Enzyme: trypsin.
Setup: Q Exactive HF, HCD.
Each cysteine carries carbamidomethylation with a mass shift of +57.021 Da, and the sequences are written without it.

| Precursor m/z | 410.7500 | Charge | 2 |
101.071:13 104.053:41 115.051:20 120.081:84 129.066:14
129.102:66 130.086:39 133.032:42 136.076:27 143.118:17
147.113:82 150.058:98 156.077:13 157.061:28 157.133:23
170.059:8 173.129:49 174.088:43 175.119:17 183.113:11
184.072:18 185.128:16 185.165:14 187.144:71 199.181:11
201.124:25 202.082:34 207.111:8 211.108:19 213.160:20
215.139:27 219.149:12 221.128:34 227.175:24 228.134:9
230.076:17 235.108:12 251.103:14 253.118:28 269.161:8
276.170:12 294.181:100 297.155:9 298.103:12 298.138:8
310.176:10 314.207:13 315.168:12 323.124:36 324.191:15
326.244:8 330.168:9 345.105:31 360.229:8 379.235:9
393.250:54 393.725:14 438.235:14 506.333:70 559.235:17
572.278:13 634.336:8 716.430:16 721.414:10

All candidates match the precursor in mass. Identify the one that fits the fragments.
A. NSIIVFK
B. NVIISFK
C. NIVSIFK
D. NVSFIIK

Best fit: A

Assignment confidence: 0.98
Fragment assignments:
- 147.113: y1
- 294.181: y2
- 393.250: y3
- 506.333: y4
- 202.082: b2
- 315.168: b3
- 129.102: y1-H2O
- 130.086: y1-NH3
- 276.170: y2-H2O
- 184.072: b2-H2O
- 297.155: b3-H2O
- 298.138: b3-NH3
- 174.088: a2
- 314.207: internal SII
- 326.244: internal IIV
- 360.229: internal IVF
- 120.081: imm(F)